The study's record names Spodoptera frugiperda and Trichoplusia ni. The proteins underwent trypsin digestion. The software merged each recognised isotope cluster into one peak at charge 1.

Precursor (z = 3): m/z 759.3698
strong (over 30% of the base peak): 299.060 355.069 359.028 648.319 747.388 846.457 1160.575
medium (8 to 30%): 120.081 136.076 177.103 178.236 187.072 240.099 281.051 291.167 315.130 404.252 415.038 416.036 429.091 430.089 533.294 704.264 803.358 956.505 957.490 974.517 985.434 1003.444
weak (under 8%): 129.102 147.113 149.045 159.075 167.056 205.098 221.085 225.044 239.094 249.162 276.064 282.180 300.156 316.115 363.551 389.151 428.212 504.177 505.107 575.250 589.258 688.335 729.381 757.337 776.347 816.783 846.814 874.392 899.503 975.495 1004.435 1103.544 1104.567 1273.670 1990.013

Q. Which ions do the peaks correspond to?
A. 129.102 [y1-18]; 147.113 [y1]; 159.075 [DA-28 internal]; 187.072 [DA internal]; 276.064 [C[Carbamidomethyl]D internal]; 282.180 [b3-18]; 291.167 [y3]; 300.156 [IDA internal]; 315.130 [GEQ internal]; 316.115 [DAE internal]; 389.151 [IC[Carbamidomethyl]D internal]; 404.252 [y4]; 428.212 [IGEQ internal]; 504.177 [C[Carbamidomethyl]DID internal]; 533.294 [y5]; 575.250 [b5]; 648.319 [y6]; 688.335 [b6]; 729.381 [y7-18]; 747.388 [y7]; 803.358 [b7]; 846.457 [y8]; 874.392 [b8]; 956.505 [y9-18]; 957.490 [y9-17]; 974.517 [y9]; 985.434 [b9-18]; 1003.444 [b9]; 1160.575 [y11]; 1273.670 [y12]

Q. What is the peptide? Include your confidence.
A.
#1 VSIC[Carbamidomethyl]DIDAEIGEQVVDELGSK (confidence 99%)

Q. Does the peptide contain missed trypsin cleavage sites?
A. No.

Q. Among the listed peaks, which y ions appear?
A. y1, y3, y4, y5, y6, y7, y8, y9, y11 and y12.